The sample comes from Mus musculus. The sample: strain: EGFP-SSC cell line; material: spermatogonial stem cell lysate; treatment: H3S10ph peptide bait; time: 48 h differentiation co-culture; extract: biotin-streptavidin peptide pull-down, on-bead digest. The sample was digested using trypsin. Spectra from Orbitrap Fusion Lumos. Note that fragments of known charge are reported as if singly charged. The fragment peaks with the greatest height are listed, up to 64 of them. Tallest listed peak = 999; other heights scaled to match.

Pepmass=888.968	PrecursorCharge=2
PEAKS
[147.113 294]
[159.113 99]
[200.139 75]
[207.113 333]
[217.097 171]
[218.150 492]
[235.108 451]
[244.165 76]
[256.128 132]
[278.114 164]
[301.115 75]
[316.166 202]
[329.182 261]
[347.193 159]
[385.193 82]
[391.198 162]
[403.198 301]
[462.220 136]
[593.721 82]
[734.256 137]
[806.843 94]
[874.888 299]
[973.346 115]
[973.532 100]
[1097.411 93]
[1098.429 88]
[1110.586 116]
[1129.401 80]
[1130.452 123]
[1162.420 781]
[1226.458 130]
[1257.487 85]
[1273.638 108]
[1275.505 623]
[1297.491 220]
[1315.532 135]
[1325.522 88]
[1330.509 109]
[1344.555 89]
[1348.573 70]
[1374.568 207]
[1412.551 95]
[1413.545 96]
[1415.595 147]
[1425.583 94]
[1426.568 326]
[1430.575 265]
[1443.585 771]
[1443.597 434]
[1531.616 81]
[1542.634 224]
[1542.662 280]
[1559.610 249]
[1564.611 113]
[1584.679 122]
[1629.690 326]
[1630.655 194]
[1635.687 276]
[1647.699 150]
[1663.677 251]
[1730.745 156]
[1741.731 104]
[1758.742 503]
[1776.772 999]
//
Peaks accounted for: y1 (147.113), y2 (244.165), y10 (973.532), y11 (1110.586), b2 (278.114), b3 (391.198)
Proposed sequence: [Carbamidomethyl]-YGLIYHASLVGQSSPK (40%)